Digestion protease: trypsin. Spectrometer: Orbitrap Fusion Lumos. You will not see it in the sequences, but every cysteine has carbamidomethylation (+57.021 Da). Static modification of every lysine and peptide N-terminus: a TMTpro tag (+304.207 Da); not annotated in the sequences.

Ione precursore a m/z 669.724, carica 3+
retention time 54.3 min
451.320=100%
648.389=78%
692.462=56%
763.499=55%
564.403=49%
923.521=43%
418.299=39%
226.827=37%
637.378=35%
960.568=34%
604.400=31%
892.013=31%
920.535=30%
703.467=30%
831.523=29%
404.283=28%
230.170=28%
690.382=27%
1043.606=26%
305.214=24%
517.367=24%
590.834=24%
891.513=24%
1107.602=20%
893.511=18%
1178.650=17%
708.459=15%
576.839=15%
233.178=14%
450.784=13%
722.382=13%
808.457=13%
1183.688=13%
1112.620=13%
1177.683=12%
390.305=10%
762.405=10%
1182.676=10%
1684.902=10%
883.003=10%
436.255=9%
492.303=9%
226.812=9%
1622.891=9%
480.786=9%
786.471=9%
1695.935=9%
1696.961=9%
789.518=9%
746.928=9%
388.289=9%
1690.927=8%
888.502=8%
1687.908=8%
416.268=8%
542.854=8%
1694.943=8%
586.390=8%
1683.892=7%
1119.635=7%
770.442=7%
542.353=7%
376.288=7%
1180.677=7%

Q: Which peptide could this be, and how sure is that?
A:
1. VISVQEM[Oxidation]HAQIK: 99%

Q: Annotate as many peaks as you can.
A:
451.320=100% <y1>
648.389=78% <precursor-CH4SO+++>
692.462=56% <y3>
763.499=55% <y4>
564.403=49% <y2>
923.521=43% <?>
418.299=39% <?>
226.827=37% <?>
637.378=35% <?>
960.568=34% <b6>
604.400=31% <b3>
892.013=31% <?>
920.535=30% <?>
703.467=30% <b4>
831.523=29% <b5>
404.283=28% <b1>
230.170=28% <?>
690.382=27% <?>
1043.606=26% <b7-CH4SO>
305.214=24% <tag ion>
517.367=24% <b2>
590.834=24% <?>
891.513=24% <?>
1107.602=20% <b7>
893.511=18% <?>
1178.650=17% <?>
708.459=15% <?>
576.839=15% <?>
233.178=14% <?>
450.784=13% <y5++>
722.382=13% <b10++>
808.457=13% <?>
1183.688=13% <?>
1112.620=13% <?>
1177.683=12% <?>
390.305=10% <?>
762.405=10% <?>
1182.676=10% <?>
1684.902=10% <?>
883.003=10% <?>
436.255=9% <?>
492.303=9% <?>
226.812=9% <?>
1622.891=9% <?>
480.786=9% <?>
786.471=9% <?>
1695.935=9% <?>
1696.961=9% <?>
789.518=9% <?>
746.928=9% <?>
388.289=9% <?>
1690.927=8% <?>
888.502=8% <?>
1687.908=8% <?>
416.268=8% <?>
542.854=8% <?>
1694.943=8% <?>
586.390=8% <b3-H2O>
1683.892=7% <?>
1119.635=7% <?>
770.442=7% <?>
542.353=7% <?>
376.288=7% <a1>
1180.677=7% <?>

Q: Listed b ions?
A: b1, b2, b3, b4, b5, b6, b7 and b10.

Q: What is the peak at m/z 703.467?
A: The m/z 703.467 peak is b4, meaning the first 4 residues (VISV), charge 1+.